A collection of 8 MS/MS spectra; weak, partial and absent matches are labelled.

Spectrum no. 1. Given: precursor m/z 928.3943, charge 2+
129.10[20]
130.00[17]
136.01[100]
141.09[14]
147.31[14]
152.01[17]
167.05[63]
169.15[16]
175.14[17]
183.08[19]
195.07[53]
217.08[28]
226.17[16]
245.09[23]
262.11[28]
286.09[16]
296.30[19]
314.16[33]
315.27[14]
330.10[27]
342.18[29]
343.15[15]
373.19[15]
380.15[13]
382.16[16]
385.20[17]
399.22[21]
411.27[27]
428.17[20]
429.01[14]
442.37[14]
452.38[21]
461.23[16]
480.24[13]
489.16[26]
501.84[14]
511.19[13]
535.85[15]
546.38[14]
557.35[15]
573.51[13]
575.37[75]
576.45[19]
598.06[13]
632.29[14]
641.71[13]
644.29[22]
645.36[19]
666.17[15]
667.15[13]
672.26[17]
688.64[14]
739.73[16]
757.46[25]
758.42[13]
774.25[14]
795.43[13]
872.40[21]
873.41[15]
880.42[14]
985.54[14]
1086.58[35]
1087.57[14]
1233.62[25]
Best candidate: LS(+79.97)PFFTLDLS(+79.97)PTDDK
Est. probability: 0.98
Other contenders: none in contention
Chemical formula: C78H120N16O32P2
Intensity explained: 33%
Protein match: Rho GTPase-activating protein 32 (Arhgap32, Q811P8)
Order taken from the database: L1-F5, T6-D8, L9-S10, P11-D13
Annotation:
129.10 → y1-H2O+
147.31 → y1+
183.08 → b2-H3PO4+
245.09 → y2-NH3+
262.11 → y2+
428.17 → y7++
461.23 → y4-NH3+
557.35 → y5-H2O+
575.37 → y5+
576.45 → y5+ isotope
644.29 → y6-H3PO4+ or a5+
672.26 → b5+
757.46 → y7-H3PO4+
758.42 → y7-H3PO4+ isotope
872.40 → y8-H3PO4+
873.41 → y8-H3PO4+ isotope
985.54 → y9-H3PO4+
1086.58 → y10-H3PO4+
1087.57 → y10-H3PO4+ isotope
1233.62 → y11-H3PO4+

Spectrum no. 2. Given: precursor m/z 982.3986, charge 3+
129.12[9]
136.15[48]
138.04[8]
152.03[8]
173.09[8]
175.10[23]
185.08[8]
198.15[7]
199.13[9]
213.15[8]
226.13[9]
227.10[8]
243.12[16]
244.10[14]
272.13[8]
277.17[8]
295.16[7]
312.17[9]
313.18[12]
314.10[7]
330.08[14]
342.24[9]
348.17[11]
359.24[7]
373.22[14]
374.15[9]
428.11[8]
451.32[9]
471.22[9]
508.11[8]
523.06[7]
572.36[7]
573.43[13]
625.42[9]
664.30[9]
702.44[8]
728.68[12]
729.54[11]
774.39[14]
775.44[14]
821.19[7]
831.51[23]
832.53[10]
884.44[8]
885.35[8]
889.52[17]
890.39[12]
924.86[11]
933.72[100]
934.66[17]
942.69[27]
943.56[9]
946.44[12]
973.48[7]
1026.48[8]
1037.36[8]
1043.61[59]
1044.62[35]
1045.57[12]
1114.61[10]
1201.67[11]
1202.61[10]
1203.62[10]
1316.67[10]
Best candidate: RSS(+79.97)S(+79.97)NESFSSNQSADSAPDEETLALR
Est. probability: 0.45
Other contenders: RS(+79.97)SS(+79.97)NESFSSNQSADSAPDEETLALR (prob. 0.20); RS(+79.97)S(+79.97)SNESFSSNQSADSAPDEETLALR (prob. 0.05)
Too few site-determining ions to place the modification firmly.
Annotation (first sequence):
129.12 → a1+
175.10 → y1+
226.13 → b2-H2O+
313.18 → b3-H3PO4+
342.24 → y3-NH3+
359.24 → y3+
523.06 → b9-H3PO4++
573.43 → y5+
702.44 → y6+
821.19 → b6+
831.51 → y7+
832.53 → y7+ isotope
1026.48 → y9-NH3+
1037.36 → b8-H2O+
1043.61 → y9+
1044.62 → y9+ isotope
1114.61 → y10+
1201.67 → y11+
1202.61 → y11+ isotope
1316.67 → y12+

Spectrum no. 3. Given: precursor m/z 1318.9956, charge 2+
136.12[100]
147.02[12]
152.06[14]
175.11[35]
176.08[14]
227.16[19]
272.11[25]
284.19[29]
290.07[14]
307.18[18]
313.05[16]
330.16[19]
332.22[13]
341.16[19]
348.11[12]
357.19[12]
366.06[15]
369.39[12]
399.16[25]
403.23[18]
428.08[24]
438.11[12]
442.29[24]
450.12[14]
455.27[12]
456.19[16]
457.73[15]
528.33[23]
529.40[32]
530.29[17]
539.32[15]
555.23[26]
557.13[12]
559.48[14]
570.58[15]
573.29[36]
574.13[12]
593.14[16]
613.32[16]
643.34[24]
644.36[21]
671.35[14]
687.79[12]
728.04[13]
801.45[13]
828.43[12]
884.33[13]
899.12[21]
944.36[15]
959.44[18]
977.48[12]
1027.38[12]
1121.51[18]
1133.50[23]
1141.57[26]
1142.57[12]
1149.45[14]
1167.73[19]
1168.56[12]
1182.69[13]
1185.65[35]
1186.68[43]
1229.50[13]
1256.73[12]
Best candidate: TGPGEDEDGEDT(+79.97)APESALDTS(+79.97)LDR
Est. probability: 0.70
Other contenders: TGPGEDEDGEDT(+79.97)APESALDT(+79.97)SLDR (prob. 0.25)
Too few site-determining ions to place the modification firmly.
Protein match: Inverted formin-2 (Inf2, Q0GNC1)
Annotation (first sequence):
175.11 → y1+
272.11 → y2-H2O+
290.07 → y2+
313.05 → b4+
403.23 → y3+
442.29 → b5+
539.32 → b6-H2O+
557.13 → b6+
573.29 → y5-H3PO4+
574.13 → y5-H3PO4+ isotope
671.35 → y5+
801.45 → y7-H3PO4+ or b8+
959.44 → y9-H3PO4+ or a10+
1185.65 → y11-H3PO4+
1186.68 → y10+
1256.73 → y12-H3PO4+

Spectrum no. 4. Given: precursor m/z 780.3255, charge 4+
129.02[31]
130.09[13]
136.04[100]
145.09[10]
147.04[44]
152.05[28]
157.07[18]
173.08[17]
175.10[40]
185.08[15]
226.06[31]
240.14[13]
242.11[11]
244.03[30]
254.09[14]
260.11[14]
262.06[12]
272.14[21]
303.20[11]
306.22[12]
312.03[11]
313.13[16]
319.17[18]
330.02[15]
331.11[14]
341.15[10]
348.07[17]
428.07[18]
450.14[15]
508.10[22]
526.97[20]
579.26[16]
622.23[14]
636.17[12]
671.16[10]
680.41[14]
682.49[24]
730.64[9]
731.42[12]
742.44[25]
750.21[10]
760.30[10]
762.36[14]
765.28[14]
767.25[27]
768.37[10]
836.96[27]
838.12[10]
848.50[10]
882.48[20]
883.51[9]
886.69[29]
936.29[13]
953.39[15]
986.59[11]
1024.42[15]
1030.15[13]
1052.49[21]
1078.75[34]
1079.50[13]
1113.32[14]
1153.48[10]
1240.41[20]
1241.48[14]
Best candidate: SSSSTTASSS(+79.97)PSTVVHSAHSEAADSTEMGDK
Est. probability: 0.50
Other contenders: SSSSTTAS(+79.97)SSPSTVVHSAHSEAADSTEMGDK (prob. 0.10); SSSSTTASS(+79.97)SPSTVVHSAHSEAADSTEMGDK (prob. 0.10); SSSSTTASSSPS(+79.97)TVVHSAHSEAADSTEMGDK (prob. 0.05)
Too few site-determining ions to place the modification firmly.
Annotation (first sequence):
129.02 → y1-H2O+
147.04 → y1+ or a2+
157.07 → b2-H2O+
175.10 → b2+
226.06 → y4++ or b5++
244.03 → b3-H2O+
262.06 → y2+ or b3+
319.17 → y3+
450.14 → y4+ or b5+
579.26 → y5+
622.23 → b7+
680.41 → y6+
750.21 → y7-NH3+
767.25 → y7+
836.96 → y16++
882.48 → y8+
883.51 → y8+ isotope
886.69 → y17++
936.29 → y18++ or y9-NH3+
953.39 → y9+
986.59 → y19++
1024.42 → y10+
1030.15 → y20++
1078.75 → y21++
1153.48 → y11+
1240.41 → y12+
1241.48 → y12+ isotope

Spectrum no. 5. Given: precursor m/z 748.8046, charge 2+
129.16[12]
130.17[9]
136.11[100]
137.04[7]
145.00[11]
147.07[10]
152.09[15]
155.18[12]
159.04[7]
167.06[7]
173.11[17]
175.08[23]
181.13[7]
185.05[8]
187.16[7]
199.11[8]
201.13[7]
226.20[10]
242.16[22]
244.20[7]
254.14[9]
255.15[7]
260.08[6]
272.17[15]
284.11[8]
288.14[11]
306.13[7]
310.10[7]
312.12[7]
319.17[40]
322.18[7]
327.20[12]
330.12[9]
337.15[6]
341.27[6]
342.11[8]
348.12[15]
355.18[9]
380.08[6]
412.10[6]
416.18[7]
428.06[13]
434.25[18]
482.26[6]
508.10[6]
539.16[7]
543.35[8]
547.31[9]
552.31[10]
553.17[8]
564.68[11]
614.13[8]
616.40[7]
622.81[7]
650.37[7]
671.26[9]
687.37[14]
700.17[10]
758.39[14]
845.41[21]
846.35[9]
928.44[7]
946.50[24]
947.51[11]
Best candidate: TAS(+79.97)LTSAAS(+79.97)IDGSR
Est. probability: 0.65
Other contenders: TASLT(+79.97)SAAS(+79.97)IDGSR (prob. 0.20); T(+79.97)ASLTSAAS(+79.97)IDGSR (prob. 0.10)
Too few site-determining ions to place the modification firmly.
Protein match: Protein NDRG2 (Ndrg2, Q9QYG0)
Annotation (first sequence):
145.00 → a2+
155.18 → b2-H2O+
173.11 → b2+
175.08 → y1+
242.16 → b3-H3PO4+
244.20 → y2-H2O+
312.12 → a3+
319.17 → y3+
322.18 → b3-H2O+
355.18 → b4-H3PO4+
416.18 → y4-H2O+
434.25 → y4+
543.35 → b6-H3PO4+
547.31 → y5+
616.40 → y6-H3PO4+
687.37 → y7-H3PO4+
758.39 → y8-H3PO4+
845.41 → y9-H3PO4+
846.35 → y9-H3PO4+ isotope
946.50 → y10-H3PO4+
947.51 → y10-H3PO4+ isotope

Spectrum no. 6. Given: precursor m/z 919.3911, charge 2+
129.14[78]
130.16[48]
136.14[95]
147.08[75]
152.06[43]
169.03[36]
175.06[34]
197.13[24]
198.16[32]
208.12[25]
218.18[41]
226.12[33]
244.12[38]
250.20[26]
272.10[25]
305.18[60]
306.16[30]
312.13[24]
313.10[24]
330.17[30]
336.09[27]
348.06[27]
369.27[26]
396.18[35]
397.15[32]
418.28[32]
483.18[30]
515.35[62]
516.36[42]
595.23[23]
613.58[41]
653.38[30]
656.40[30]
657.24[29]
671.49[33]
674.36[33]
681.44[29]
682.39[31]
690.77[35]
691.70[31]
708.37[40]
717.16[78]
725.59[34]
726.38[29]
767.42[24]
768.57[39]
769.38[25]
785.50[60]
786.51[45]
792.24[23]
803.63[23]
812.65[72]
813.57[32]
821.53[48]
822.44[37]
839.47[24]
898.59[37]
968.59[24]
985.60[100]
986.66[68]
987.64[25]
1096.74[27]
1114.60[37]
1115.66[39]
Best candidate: SSSS(+79.97)S(+79.97)QESLNRPLSAK
Est. probability: 0.35
Other contenders: SSS(+79.97)SS(+79.97)QESLNRPLSAK (prob. 0.25); SSS(+79.97)S(+79.97)SQESLNRPLSAK (prob. 0.20); SS(+79.97)SSS(+79.97)QESLNRPLSAK (prob. 0.10)
Too few site-determining ions to place the modification firmly.
Protein match: CLIP-associating protein 1 (Clasp1, Q80TV8)
Annotation (first sequence):
129.14 → y1-H2O+
147.08 → a2+ or y1+
175.06 → b2+
218.18 → y2+
244.12 → b3-H2O+
305.18 → y3+
418.28 → y4+
515.35 → y5+
653.38 → y6-H2O+ or b11-H2O++
656.40 → y12-H3PO4++
671.49 → y6+
767.42 → b13++ or y7-H2O+
785.50 → y7+
898.59 → y8+
968.59 → y9-NH3+
985.60 → y9+
986.66 → y9+ isotope
1114.60 → y10+

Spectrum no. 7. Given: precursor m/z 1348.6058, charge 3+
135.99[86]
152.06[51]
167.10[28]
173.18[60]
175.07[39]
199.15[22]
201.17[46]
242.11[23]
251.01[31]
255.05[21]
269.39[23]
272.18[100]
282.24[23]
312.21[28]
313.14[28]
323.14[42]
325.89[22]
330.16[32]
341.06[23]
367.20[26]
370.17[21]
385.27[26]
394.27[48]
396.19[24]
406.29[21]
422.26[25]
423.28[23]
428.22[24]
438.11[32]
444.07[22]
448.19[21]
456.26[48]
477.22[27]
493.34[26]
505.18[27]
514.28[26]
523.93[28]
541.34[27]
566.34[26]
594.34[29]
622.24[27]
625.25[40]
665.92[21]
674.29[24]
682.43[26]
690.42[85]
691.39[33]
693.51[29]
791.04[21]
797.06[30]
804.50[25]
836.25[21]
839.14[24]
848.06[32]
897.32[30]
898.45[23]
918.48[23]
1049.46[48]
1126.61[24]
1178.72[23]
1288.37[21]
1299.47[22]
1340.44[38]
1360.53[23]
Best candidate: no reliable match

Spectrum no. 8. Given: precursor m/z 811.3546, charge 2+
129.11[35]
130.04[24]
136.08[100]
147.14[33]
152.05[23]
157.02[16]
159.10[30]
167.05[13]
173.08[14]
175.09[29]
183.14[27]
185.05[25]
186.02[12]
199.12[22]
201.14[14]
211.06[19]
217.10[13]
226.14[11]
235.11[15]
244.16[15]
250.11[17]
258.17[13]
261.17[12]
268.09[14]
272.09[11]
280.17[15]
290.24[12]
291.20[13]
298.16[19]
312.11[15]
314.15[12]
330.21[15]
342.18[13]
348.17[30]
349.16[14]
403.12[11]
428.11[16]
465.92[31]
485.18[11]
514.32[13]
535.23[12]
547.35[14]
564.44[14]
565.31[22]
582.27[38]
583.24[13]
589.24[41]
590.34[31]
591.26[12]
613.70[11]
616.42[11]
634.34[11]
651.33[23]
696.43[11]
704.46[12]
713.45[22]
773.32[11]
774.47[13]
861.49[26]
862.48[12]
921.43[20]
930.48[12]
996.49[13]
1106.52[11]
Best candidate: LPSPTS(+79.97)PLS(+79.97)PHSNK
Est. probability: 0.85
Other contenders: LPSPT(+79.97)SPLS(+79.97)PHSNK (prob. 0.10)
Too few site-determining ions to place the modification firmly.
Chemical formula: C64H106N18O27P2
Intensity explained: 32%
Protein match: Protein piccolo (Pclo, Q9QYX7)
Order taken from the database: L1-P2, P4-S9
Annotation (first sequence):
129.11 → y1-H2O+
147.14 → y1+
183.14 → a2+
211.06 → b2+
244.16 → y2-NH3+
261.17 → y2+
280.17 → b3-H2O+
298.16 → b3+
330.21 → y3-H2O+
348.17 → y3+
485.18 → y4+
565.31 → b6-H3PO4+ or y5-NH3+
582.27 → y5+
583.24 → y5+ isotope
589.24 → b11-H3PO4++
651.33 → y6-H3PO4+
861.49 → y8-H3PO4+

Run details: Biological source: Mus musculus. Spectrometer: Orbitrap Fusion Lumos. Fragment tolerance: 0.5 m/z.